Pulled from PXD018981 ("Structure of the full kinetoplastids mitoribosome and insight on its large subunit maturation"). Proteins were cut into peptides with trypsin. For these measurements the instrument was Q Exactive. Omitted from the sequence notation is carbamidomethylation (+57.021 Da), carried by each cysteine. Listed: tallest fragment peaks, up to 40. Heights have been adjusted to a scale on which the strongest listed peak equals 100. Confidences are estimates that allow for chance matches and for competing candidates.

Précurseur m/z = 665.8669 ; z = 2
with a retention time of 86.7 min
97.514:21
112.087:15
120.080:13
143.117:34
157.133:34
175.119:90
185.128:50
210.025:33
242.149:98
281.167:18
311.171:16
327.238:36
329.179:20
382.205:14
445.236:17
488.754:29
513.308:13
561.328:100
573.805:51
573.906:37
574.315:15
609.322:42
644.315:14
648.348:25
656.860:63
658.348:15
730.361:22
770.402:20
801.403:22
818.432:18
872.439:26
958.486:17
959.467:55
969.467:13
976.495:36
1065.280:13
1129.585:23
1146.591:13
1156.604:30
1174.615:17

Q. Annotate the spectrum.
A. 175.12 [y1], 561.33 [y4], 818.43 [y7], 445.24 [y8++], 976.50 [y9], 488.75 [y9++], 1146.59 [y11], 573.81 [y11++], 609.32 [y12++], 185.13 [b2], 242.15 [b3], 513.31 [b6], 770.40 [b9], 1156.60 [b12], 658.35 [y5-H2O], 730.36 [y6-NH3], 801.40 [y7-NH3], 872.44 [y8-NH3], 958.49 [y9-H2O], 959.47 [y9-NH3], 1129.59 [y11-NH3], 157.13 [a2], 656.86 [precursor-H2O++], 329.18 [int(AGIS)], 112.09 [immonium R-NH3]

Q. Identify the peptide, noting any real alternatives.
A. {"LAGISAAADVMRR": "very high"}

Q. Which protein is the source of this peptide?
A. Uncharacterized protein (C3747_264g21, A0A2V2VJD3, Trypanosoma cruzi), residues 192 to 204; it is shared, with other genes numbering 2.

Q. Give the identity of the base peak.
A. The annotation at m/z 561.328 is y4, which stands for the last 4 residues (VMRR), charge 1+.

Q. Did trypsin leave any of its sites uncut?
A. Missed after R12; count 1.